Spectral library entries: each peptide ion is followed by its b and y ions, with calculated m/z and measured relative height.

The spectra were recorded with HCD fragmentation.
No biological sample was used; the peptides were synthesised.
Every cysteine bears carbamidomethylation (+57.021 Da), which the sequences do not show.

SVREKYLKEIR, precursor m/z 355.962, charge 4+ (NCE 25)
peak(144.605, 1)[y2^2] peak(172.108, 2)[b3^2] peak(175.119, 21)[y1] peak(187.108, 6)[b2] peak(209.126, 1)[y3^2] peak(236.629, 1)[b4^2]
peak(273.174, 6)[y4^2] peak(274.501, 4)[y6^3] peak(288.203, 56)[y2] peak(300.677, 3)[b5^2] peak(317.199, 2)[y7^3] peak(329.716, 12)[y5^2]
peak(335.534, 8)[b8^3] peak(343.209, 5)[b3] peak(378.549, 11)[b9^3] peak(382.208, 15)[b6^2] peak(411.248, 29)[y6^2] peak(412.247, 100)[y9^3]
peak(416.243, 7)[b10^3] peak(417.246, 74)[y3] peak(438.751, 22)[b7^2] peak(445.270, 86)[y10^3] peak(472.251, 8)[b4] peak(475.295, 4)[y7^2]
peak(502.798, 15)[b8^2] peak(539.816, 2)[y8^2] peak(545.341, 26)[y4] peak(567.319, 2)[b9^2] peak(600.346, 13)[b5] peak(658.425, 8)[y5]
peak(763.410, 7)[b6] peak(821.488, 2)[y6] peak(876.494, 5)[b7]

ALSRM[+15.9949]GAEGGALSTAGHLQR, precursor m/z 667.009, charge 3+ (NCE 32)
peak(175.119, 15)[y1] peak(185.128, 9)[b2] peak(277.164, 9)[y4^2] peak(303.178, 9)[y2] peak(305.675, 7)[y5^2] peak(341.193, 7)[y6^2]
peak(391.717, 15)[y7^2] peak(416.262, 13)[y3] peak(416.703, 2)[b8^2] peak(428.262, 2)[b4] peak(435.233, 32)[y8^2] peak(473.724, 35)[b10^2]
peak(491.775, 21)[y9^2] peak(509.243, 34)[b11^2] peak(527.294, 3)[y10^2] peak(553.320, 16)[y4] peak(565.785, 14)[b12^2] peak(584.315, 3)[y12^2]
peak(609.301, 4)[b13^2] peak(610.342, 60)[y5] peak(681.379, 49)[y6] peak(703.356, 7)[b7] peak(782.427, 51)[y7] peak(786.383, 3)[y16^2]
peak(792.383, 7)[b17^2] peak(832.398, 12)[b8] peak(869.459, 100)[y8] peak(907.950, 7)[y18^2] peak(946.441, 18)[b10] peak(982.543, 16)[y9]
peak(1017.478, 56)[b11] peak(1130.562, 10)[b12] peak(1217.594, 3)[b13]

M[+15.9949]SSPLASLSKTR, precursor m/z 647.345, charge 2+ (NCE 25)
peak(175.119, 5)[y1] peak(235.075, 65)[b2] peak(276.167, 5)[y2] peak(322.107, 26)[b3] peak(404.262, 4)[y3] peak(419.159, 2)[b4]
peak(486.795, 43)[y9^2] peak(491.294, 9)[y4] peak(530.311, 34)[y10^2] peak(532.244, 8)[b5] peak(573.828, 3)[y11^2] peak(603.281, 7)[b6]
peak(604.378, 10)[y5] peak(690.313, 2)[b7] peak(691.410, 27)[y6] peak(762.447, 26)[y7] peak(803.397, 1)[b8] peak(875.531, 6)[y8]
peak(890.429, 2)[b9] peak(972.584, 100)[y9] peak(1059.616, 15)[y10] peak(1119.571, 3)[b11] peak(1146.648, 4)[y11]

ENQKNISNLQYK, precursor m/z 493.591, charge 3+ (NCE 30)
peak(147.113, 20)[y1] peak(244.093, 6)[b2] peak(276.163, 5)[y4^2] peak(307.648, 2)[b5^2] peak(310.176, 49)[y2] peak(372.151, 2)[b3]
peak(376.701, 3)[y6^2] peak(438.235, 27)[y3] peak(500.246, 3)[b4] peak(551.319, 37)[y4] peak(554.311, 15)[y9^2] peak(614.289, 30)[b5]
peak(618.341, 2)[y10^2] peak(665.362, 86)[y5] peak(675.362, 5)[y11^2] peak(727.373, 3)[b6] peak(752.394, 100)[y6] peak(865.478, 8)[y7]
peak(979.521, 9)[y8]

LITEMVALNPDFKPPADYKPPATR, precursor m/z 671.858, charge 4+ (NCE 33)
peak(175.119, 7)[y1] peak(222.632, 2)[y4^2] peak(227.175, 55)[b2] peak(271.158, 26)[y5^2] peak(276.167, 15)[y2] peak(328.223, 12)[b3]
peak(335.206, 4)[y6^2] peak(404.884, 2)[y11^3] peak(416.737, 12)[y7^2] peak(444.257, 13)[y4] peak(457.266, 8)[b4] peak(496.605, 2)[y13^3]
peak(541.309, 100)[y5] peak(558.296, 9)[y10^2] peak(567.298, 26)[y15^3] peak(588.306, 4)[b5] peak(605.313, 14)[y16^3] peak(606.822, 96)[y11^2]
peak(643.007, 4)[y17^3] peak(666.686, 10)[y18^3] peak(669.404, 6)[y6] peak(670.870, 11)[y12^2] peak(687.375, 3)[b6] peak(699.709, 6)[y19^3]
peak(715.375, 2)[b19^3] peak(743.389, 7)[y20^3] peak(744.404, 14)[y13^2] peak(758.412, 3)[b7] peak(786.403, 5)[y21^3] peak(801.917, 5)[y14^2]
peak(820.086, 2)[y22^3] peak(832.468, 15)[y7] peak(850.444, 68)[y15^2] peak(907.465, 28)[y16^2] peak(947.495, 4)[y8] peak(964.007, 13)[y17^2]
peak(999.526, 21)[y18^2] peak(1018.532, 4)[y9] peak(1049.060, 5)[y19^2] peak(1114.580, 4)[y20^2] peak(1115.584, 11)[y10] peak(1212.637, 60)[y11]
peak(1340.732, 3)[y12] peak(1487.801, 2)[y13]

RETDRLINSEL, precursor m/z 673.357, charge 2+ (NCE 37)
peak(132.102, 14)[y1] peak(261.145, 6)[y2] peak(286.151, 14)[b2] peak(329.667, 39)[b5^2] peak(348.177, 5)[y3] peak(386.209, 10)[b6^2]
peak(387.199, 9)[b3] peak(442.751, 17)[b7^2] peak(499.773, 22)[b8^2] peak(502.226, 100)[b4] peak(543.289, 16)[b9^2] peak(595.307, 5)[y10^2]
peak(607.810, 57)[b10^2] peak(844.489, 69)[y7] peak(884.495, 5)[b7] peak(959.516, 8)[y8] peak(1060.563, 28)[y9] peak(1189.606, 28)[y10]

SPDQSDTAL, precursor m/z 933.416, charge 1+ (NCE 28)
peak(185.092, 17)[b2] peak(300.119, 22)[b3] peak(428.178, 100)[b4] peak(515.210, 51)[b5] peak(630.237, 95)[b6] peak(634.304, 14)[y6]
peak(731.284, 57)[b7] peak(802.321, 89)[b8] peak(846.384, 14)[y8]